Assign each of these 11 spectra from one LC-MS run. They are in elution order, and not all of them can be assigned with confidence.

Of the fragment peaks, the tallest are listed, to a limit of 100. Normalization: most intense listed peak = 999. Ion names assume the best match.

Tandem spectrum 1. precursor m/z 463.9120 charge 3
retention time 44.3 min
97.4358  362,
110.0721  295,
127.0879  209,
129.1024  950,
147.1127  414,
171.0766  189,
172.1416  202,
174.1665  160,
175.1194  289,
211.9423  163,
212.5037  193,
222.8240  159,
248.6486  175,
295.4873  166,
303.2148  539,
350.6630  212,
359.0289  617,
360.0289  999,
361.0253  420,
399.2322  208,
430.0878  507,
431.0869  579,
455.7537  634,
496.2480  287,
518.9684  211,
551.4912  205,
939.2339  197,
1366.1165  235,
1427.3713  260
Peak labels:
y1: 175.1194
y2: 303.2148
y8++: 496.2480
b5: 399.2322
b6++: 248.6486
Likeliest peptide: KAGAAPM(+15.99)ETVDKR
Est. probability: 90%
Competing matches: n/a
Precursor error: +4.3 ppm | Matched intensity: 15% | From protein: Selenoprotein H (Selenoh, Q3UQA7) | Protein's organism: Mus musculus | Measured neutral mass: 1388.714 Da

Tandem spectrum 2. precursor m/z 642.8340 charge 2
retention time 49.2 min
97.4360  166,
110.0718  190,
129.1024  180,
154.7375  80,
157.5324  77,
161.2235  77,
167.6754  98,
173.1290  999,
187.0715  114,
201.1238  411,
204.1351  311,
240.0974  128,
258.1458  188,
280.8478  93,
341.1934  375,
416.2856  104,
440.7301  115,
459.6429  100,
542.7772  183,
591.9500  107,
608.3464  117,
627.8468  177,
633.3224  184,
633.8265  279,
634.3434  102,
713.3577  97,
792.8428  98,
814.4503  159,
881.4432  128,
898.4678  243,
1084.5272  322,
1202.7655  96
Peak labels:
y2: 204.1351
y3: 341.1934
y8: 898.4678
y10++: 542.7772
b2: 201.1238
b3: 258.1458
y1-H2O: 129.1024
y8-NH3: 881.4432
y8-H2O++: 440.7301
a2: 173.1290
parent-H2O++: 633.8265
int(GE): 187.0715
H immonium: 110.0718
Likeliest peptide: SLGEQQTTVHGK
Est. probability: 90%
Competing matches: n/a
Precursor error: +5.0 ppm | Matched intensity: 61% | From protein: GATOR1 complex protein DEPDC5 (Depdc5, P61460) | Protein's organism: Mus musculus | Measured neutral mass: 1283.653 Da

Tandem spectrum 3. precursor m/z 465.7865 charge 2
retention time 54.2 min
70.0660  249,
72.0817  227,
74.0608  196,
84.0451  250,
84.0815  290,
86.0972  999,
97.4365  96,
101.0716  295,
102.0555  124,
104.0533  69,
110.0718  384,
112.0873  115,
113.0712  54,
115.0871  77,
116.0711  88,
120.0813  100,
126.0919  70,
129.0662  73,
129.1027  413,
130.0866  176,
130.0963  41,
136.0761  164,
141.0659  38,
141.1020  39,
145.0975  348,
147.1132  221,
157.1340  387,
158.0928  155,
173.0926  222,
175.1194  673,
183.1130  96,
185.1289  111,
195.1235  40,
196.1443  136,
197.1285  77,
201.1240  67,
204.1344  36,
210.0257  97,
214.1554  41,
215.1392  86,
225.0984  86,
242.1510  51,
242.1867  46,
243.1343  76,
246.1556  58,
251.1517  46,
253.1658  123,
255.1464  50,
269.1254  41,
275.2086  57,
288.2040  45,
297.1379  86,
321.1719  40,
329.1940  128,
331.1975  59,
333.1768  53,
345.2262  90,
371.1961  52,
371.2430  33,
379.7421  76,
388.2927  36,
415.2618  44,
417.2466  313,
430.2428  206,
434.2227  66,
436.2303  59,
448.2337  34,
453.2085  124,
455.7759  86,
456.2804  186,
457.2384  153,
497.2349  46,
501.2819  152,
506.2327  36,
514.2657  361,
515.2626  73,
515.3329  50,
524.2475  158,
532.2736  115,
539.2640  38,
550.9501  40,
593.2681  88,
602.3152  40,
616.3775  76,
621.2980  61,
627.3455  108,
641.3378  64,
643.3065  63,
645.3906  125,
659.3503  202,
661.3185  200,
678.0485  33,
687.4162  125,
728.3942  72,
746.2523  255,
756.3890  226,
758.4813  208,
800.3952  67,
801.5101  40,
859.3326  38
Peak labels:
y1: 147.1132
y2: 275.2086
y3: 388.2927
y5: 645.3906
y6: 758.4813
y6++: 379.7421
y7++: 415.2618
b2: 173.0926
y1-H2O: 129.1027
y1-NH3: 130.0866
a1: 74.0608
a2: 145.0975
int(LEQ): 371.1961
E-H2O immonium: 84.0451
K-NH3 immonium: 84.0815
L/I immonium: 86.0972
Q immonium: 101.0716
E immonium: 102.0555
Likeliest peptide: TALEQIKK
Est. probability: 99%
Competing matches: n/a
Precursor error: +4.1 ppm | Matched intensity: 31% | From protein: Testis-expressed protein 11 (Tex11, Q14AT2) | Protein's organism: Mus musculus | Measured neutral mass: 929.558 Da
Probably co-isolated: HSLDASQGTATGPR/3 at m/z 466.57, with y1 175.1194, b2 225.0984, y3 329.1940, y4 430.2428, b4 453.2085, y5 501.2819, b5 524.2475, y7 659.3503

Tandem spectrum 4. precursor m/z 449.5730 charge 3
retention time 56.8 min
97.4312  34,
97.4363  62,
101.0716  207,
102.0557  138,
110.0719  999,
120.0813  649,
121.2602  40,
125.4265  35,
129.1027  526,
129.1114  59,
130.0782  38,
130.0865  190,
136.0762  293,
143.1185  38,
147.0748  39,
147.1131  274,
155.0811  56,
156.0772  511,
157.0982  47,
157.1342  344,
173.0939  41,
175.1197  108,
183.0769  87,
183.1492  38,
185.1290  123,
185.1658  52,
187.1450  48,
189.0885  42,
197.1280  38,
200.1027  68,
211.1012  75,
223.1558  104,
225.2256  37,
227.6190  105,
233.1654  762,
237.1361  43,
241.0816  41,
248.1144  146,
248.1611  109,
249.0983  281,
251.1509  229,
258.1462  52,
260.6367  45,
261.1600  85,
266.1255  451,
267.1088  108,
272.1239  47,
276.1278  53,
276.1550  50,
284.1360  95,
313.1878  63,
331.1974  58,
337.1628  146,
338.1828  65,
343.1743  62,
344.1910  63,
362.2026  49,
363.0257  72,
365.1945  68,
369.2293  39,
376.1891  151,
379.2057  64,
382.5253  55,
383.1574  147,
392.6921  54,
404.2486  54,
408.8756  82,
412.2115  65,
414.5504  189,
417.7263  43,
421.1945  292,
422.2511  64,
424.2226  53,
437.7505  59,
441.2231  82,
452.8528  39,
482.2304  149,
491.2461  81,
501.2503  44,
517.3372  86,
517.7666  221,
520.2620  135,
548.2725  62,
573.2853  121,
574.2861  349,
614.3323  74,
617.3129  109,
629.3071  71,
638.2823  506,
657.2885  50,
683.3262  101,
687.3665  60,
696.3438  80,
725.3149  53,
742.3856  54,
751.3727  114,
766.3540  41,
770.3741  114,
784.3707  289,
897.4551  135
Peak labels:
y1: 147.1131
y2: 276.1550
y9++: 517.7666
b2: 185.1290
b3: 313.1878
y1-H2O: 129.1027
y1-NH3: 130.0865
y2-H2O: 258.1462
y5-NH3: 573.2853
y7-NH3++: 379.2057
b4-H2O: 424.2226
a2: 157.1342
Q immonium: 101.0716
E immonium: 102.0557
Likeliest peptide: ALQEMLANTVEK
Est. probability: 90%
Competing matches: n/a
Precursor error: +4.5 ppm | Matched intensity: 18% | From protein: Ryanodine receptor 2 (Ryr2, E9Q401) | Protein's organism: Mus musculus | Measured neutral mass: 1345.697 Da
Probably co-isolated: FIM(+15.99)ESGAK/2 at m/z 449.72, with b2 261.1600, y4 362.2026, y5 491.2461, y6 638.2823, y7 751.3727

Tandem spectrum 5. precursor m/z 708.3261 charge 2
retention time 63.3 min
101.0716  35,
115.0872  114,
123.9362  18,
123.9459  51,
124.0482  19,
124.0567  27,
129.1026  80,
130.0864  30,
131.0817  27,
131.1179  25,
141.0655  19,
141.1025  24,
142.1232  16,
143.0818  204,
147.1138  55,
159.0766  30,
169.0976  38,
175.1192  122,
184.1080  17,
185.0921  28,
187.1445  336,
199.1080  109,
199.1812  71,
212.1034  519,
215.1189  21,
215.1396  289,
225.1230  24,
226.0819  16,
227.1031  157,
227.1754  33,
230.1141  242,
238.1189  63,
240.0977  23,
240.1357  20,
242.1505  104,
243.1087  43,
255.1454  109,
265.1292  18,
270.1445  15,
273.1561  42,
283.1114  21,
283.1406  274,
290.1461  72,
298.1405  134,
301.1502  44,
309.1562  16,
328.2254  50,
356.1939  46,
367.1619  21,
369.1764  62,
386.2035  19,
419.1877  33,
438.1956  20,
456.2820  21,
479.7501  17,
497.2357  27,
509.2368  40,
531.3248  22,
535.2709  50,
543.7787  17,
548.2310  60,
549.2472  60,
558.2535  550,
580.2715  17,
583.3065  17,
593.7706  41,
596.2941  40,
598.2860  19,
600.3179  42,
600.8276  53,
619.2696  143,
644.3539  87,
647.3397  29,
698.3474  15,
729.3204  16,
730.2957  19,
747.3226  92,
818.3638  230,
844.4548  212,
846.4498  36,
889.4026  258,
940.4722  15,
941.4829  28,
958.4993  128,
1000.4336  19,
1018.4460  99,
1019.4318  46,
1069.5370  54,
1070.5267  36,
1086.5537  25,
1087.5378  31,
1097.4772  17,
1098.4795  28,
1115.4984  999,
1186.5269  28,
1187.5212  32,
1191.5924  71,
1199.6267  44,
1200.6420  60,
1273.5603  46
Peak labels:
y1: 175.1192
y2: 290.1461
y3: 419.1877
y4: 548.2310
y5: 619.2696
y6: 747.3226
y7: 818.3638
y8: 889.4026
y9: 1018.4460
y10: 1115.4984
y10++: 558.2535
y11: 1186.5269
y11++: 593.7706
y12: 1273.5603
b2: 143.0818
b3: 230.1141
b4: 301.1502
b7: 598.2860
y6-H2O: 729.3204
y6-NH3: 730.2957
y9-H2O: 1000.4336
y10-H2O: 1097.4772
y10-NH3: 1098.4795
y10-H2O++: 549.2472
b3-H2O: 212.1034
b4-H2O: 283.1406
b6-H2O: 509.2368
b7-H2O: 580.2715
a2: 115.0872
a4: 273.1561
int(AS-CO): 131.0817
int(AS-H2O): 141.0655
int(AP-CO): 141.1025
int(AS): 159.0766
int(AP): 169.0976
int(PE-CO): 199.1080
int(PE): 227.1031
int(APE): 298.1405
int(APEA): 369.1764
int(PEAAQ): 497.2357
Q immonium: 101.0716
y11 isotope: 1187.5212
Likeliest peptide: AASAPEAAQAEEDR
Est. probability: 99%
Competing matches: n/a
Precursor error: +3.7 ppm | Matched intensity: 64% | From protein: Tyrosyl-DNA phosphodiesterase 2 (Tdp2, Q9JJX7) | Protein's organism: Mus musculus | Measured neutral mass: 1414.638 Da
Probably co-isolated: TIIQNPTDQQKK/2 at m/z 707.39, with y1 147.1138, b2 215.1396, b3 328.2254, b4 456.2820, y4 531.3248, y7 844.4548, y8 958.4993, y9 1086.5537

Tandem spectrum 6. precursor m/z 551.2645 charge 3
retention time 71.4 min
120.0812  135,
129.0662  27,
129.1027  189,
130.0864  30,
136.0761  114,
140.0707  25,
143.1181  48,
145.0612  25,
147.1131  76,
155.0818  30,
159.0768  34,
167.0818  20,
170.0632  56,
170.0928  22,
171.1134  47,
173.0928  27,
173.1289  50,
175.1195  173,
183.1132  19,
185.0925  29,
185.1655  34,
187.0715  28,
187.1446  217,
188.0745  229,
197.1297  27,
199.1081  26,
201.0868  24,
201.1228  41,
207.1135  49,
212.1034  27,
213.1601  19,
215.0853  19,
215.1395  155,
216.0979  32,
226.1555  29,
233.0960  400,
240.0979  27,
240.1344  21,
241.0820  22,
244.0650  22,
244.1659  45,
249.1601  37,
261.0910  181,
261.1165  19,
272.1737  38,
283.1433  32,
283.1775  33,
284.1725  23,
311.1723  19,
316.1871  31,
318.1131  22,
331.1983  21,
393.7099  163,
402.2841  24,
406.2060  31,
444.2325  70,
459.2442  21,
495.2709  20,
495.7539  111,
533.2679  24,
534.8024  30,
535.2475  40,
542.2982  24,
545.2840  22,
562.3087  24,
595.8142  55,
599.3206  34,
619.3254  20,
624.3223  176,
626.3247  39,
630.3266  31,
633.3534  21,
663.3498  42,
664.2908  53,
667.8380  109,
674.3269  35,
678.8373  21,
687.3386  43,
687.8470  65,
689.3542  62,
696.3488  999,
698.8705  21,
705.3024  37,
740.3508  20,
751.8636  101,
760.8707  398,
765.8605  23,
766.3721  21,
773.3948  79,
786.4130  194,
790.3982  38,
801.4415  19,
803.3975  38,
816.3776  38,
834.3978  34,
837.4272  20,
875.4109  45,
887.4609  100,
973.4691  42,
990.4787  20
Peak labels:
y1: 175.1195
y5: 562.3087
y9++: 495.7539
y11++: 595.8142
y12++: 624.3223
y13++: 667.8380
y14++: 696.3488
y15++: 760.8707
b2: 261.0910
b3: 318.1131
y5-NH3: 545.2840
y6-NH3: 674.3269
y9-NH3: 973.4691
y14-H2O++: 687.3386
y15-H2O++: 751.8636
a2: 233.0960
int(LG-CO): 143.1181
int(GS): 145.0612
int(EG-CO): 159.0768
int(LG): 171.1134
int(SL-CO): 173.1289
int(SL-H2O): 183.1132
int(EG): 187.0715
int(SL): 201.1228
Likeliest peptide: MEGSGSLGLEESGSRR
Est. probability: 99%
Competing matches: n/a
Precursor error: +5.2 ppm | Matched intensity: 47% | From protein: Nuclear inhibitor of protein phosphatase 1 (Ppp1r8, Q8R3G1) | Protein's organism: Mus musculus | Measured neutral mass: 1650.772 Da

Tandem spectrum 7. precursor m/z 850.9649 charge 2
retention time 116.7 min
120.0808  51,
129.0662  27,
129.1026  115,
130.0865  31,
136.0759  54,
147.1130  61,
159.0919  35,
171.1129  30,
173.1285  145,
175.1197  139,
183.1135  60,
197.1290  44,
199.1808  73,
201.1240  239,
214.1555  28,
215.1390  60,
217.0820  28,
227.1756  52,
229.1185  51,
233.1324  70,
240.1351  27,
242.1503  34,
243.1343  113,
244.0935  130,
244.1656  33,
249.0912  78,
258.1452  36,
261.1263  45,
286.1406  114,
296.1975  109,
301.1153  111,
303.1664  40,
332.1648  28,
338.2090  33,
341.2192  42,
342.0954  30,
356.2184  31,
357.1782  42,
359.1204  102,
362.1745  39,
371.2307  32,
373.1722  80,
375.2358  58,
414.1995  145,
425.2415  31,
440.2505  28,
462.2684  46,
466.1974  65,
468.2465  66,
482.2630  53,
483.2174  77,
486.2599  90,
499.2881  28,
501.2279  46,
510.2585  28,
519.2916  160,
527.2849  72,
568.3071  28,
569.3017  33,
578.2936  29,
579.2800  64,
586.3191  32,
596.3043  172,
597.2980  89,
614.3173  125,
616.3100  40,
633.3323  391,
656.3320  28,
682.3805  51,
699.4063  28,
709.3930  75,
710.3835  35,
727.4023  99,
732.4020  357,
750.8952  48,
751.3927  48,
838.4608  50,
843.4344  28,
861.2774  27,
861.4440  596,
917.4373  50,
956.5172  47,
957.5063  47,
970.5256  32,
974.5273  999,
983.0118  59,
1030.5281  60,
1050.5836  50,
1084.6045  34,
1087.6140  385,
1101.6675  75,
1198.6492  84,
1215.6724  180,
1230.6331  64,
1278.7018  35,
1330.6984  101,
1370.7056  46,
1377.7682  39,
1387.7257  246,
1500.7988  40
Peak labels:
y1: 175.1197
y3: 375.2358
y4: 462.2684
y5: 519.2916
y6: 633.3323
y7: 732.4020
y8: 861.4440
y9: 974.5273
y10: 1087.6140
y11: 1215.6724
y12: 1330.6984
y13: 1387.7257
y14: 1500.7988
b2: 201.1240
b4: 371.2307
b5: 486.2599
b6: 614.3173
b7: 727.4023
y6-NH3: 616.3100
y8-H2O: 843.4344
y9-H2O: 956.5172
y9-NH3: 957.5063
y11-NH3: 1198.6492
y13-NH3: 1370.7056
b2-H2O: 183.1135
b3-H2O: 296.1975
b5-H2O: 468.2465
b6-H2O: 596.3043
b7-H2O: 709.3930
b10-H2O: 1050.5836
a2: 173.1285
a6: 586.3191
a7: 699.4063
int(LG): 171.1129
int(IL-CO): 199.1808
int(QI-CO): 214.1555
int(LE-CO): 215.1390
int(IL): 227.1756
int(EV): 229.1185
int(SLG-H2O): 240.1351
int(QI): 242.1503
int(LE): 243.1343
int(DQ): 244.0935
int(SLG): 258.1452
int(LGD): 286.1406
int(GDQ): 301.1153
int(ILE-H2O): 338.2090
int(ILE): 356.2184
int(DQI): 357.1782
int(SLGD): 373.1722
int(LGDQ): 414.1995
Likeliest peptide: LSLGDQILEVNGSSLR
Est. probability: 99%
Competing matches: n/a
Precursor error: +2.8 ppm | Matched intensity: 73% | From protein: Ras-associating and dilute domain-containing protein (Radil, Q69Z89) | Protein's organism: Mus musculus | Measured neutral mass: 1699.915 Da

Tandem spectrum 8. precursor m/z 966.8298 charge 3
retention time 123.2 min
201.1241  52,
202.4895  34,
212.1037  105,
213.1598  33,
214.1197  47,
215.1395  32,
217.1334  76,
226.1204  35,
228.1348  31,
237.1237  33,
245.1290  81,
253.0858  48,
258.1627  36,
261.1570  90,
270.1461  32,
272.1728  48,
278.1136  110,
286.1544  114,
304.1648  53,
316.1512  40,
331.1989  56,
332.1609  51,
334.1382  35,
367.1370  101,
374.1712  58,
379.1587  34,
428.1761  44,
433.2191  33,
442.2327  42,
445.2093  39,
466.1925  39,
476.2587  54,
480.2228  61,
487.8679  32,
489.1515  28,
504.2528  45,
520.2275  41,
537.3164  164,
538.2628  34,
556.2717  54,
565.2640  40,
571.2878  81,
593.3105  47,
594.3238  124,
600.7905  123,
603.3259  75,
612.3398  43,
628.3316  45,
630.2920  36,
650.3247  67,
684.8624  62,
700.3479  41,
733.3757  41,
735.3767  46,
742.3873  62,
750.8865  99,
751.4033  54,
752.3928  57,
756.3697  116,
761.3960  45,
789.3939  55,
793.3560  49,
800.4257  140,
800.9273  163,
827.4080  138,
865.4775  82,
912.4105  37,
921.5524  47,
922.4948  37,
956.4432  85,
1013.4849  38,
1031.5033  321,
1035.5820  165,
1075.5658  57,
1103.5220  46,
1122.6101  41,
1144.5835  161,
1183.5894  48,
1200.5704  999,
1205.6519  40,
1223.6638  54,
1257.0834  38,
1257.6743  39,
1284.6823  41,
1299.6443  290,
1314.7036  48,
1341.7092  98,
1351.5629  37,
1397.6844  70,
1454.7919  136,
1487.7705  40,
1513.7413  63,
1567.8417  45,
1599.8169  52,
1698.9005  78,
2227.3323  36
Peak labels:
y2: 261.1570
y4: 571.2878
y6: 756.3697
y7: 827.4080
y8: 956.4432
y9: 1103.5220
y10: 1200.5704
y10++: 600.7905
y11: 1299.6443
y11++: 650.3247
b2: 212.1037
b4: 428.1761
b5: 556.2717
b7: 752.3928
b8: 865.4775
b9: 922.4948
b10: 1035.5820
b11: 1122.6101
b12: 1223.6638
b12++: 612.3398
b14++: 750.8865
b15: 1599.8169
b15++: 800.4257
b16: 1698.9005
y23-H2O++: 1284.6823
b5-H2O: 538.2628
b7-NH3: 735.3767
b12-H2O: 1205.6519
b12-H2O++: 603.3259
b13-H2O++: 684.8624
b14-NH3++: 742.3873
int(IS): 201.1241
int(VI): 213.1598
int(NV): 214.1197
int(PF-CO): 217.1334
int(PF): 245.1290
int(YN): 278.1136
int(PFE): 374.1712
int(TYN): 379.1587
int(PTDK): 442.2327
int(PFEA): 445.2093
int(STYN): 466.1925
int(PFEAGQ): 630.2920
b15++ isotope: 800.9273
Likeliest peptide: NPTDKPVIGISTYNVVPFEAGQYFNK
Est. probability: 99%
Competing matches: n/a
Precursor error: +2.6 ppm | Matched intensity: 58% | From protein: Cytochrome c oxidase assembly protein COX11, mitochondrial (Cox11, Q6P8I6) | Protein's organism: Mus musculus | Measured neutral mass: 2897.468 Da
Probably co-isolated: DNHLLGTFDLTGIPPAPR/2 at m/z 967.51, with y2 272.1728, b3 367.1370, b4 480.2228, y5 537.3164, y9 921.5524, y13 1341.7092, y14 1454.7919

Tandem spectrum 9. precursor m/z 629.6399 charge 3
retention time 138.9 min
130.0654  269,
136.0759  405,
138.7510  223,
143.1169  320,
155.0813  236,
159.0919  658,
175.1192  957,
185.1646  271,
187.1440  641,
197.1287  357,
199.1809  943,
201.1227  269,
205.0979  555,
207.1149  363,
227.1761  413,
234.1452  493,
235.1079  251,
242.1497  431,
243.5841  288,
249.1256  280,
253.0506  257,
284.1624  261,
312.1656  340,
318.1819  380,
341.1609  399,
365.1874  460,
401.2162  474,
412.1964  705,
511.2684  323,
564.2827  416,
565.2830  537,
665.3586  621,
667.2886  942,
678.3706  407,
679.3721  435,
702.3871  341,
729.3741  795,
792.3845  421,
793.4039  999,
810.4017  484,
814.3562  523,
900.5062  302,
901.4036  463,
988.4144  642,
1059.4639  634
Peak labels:
y2: 234.1452
y3: 365.1874
y6: 667.2886
y7: 814.3562
y8: 901.4036
y9: 988.4144
y10: 1059.4639
b2: 205.0979
b3: 318.1819
b7: 729.3741
int(AVA): 242.1497
int(PGW): 341.1609
int(PGWA): 412.1964
int(PGWAV): 511.2684
W immonium: 159.0919
Likeliest peptide: FGLPGWAVASSFGNMMSK
Est. probability: 99%
Competing matches: n/a
Precursor error: +6.5 ppm | Matched intensity: 40% | From protein: Pantothenate kinase 2, mitochondrial (Pank2, Q7M753) | Protein's organism: Mus musculus | Measured neutral mass: 1885.898 Da

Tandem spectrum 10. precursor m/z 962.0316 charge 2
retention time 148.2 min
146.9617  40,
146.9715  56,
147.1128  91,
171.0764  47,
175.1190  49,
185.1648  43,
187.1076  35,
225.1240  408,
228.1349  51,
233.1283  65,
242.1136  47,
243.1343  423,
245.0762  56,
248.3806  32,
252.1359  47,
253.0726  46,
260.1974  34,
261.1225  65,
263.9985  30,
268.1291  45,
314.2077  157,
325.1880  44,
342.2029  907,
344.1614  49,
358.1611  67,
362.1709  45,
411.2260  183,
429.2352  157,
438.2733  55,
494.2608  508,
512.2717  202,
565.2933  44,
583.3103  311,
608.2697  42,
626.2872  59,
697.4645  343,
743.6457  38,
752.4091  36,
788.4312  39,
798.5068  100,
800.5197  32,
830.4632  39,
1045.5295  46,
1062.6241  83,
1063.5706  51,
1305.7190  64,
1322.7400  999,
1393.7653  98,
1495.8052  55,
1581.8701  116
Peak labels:
y1: 147.1128
y2: 260.1974
y6: 697.4645
y7: 798.5068
y9: 1062.6241
y11: 1322.7400
y12: 1393.7653
y14: 1581.8701
b2: 243.1343
b3: 342.2029
b4: 429.2352
y11-NH3: 1305.7190
b2-H2O: 225.1240
b4-H2O: 411.2260
b5-H2O: 512.2717
b6-H2O: 583.3103
a3: 314.2077
int(VS): 187.1076
int(LN): 228.1349
int(PY-CO): 233.1283
int(PY): 261.1225
int(PLN): 325.1880
int(PYT-H2O): 344.1614
int(PYT): 362.1709
int(PLNL): 438.2733
int(PYTYT): 626.2872
Likeliest peptide: (+42.01)-SLVSTAPYTYTPLNLLK
Est. probability: 99%
Competing matches: n/a
Precursor error: +4.5 ppm | Matched intensity: 77% | Measured neutral mass: 1922.049 Da

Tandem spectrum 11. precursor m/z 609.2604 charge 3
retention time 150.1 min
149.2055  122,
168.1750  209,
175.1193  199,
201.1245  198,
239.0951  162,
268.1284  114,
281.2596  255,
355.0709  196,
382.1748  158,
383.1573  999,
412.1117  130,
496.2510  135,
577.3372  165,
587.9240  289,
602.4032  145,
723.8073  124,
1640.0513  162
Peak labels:
y1: 175.1193
b2: 201.1245
parent-CH4SO+++: 587.9240
Likeliest peptide: TVNEDVEEMEM(+15.99)EQAR
Est. probability: 35%
Competing matches: TVNEDVEEM(+15.99)EMEQAR - 25%
Localization is not certain.
Measured neutral mass: 1824.759 Da

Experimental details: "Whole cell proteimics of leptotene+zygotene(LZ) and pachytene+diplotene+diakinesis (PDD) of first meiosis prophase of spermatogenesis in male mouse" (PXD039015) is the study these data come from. The biological material was derived from Mus musculus. The study asks how L-2-hydroxyglutarate made by the testis-specific lactate dehydrogenase C affects centromeres and heterochromatin during male meiosis. This dataset compares whole-cell proteomes of FACS-sorted leptotene/zygotene cells with pachytene/diplotene/diakinesis germ cells from reporter mouse testes, with five to six replicates per stage. Digestion protease: trypsin. Acquisition details: instrument Q Exactive Plus, fragmentation HCD.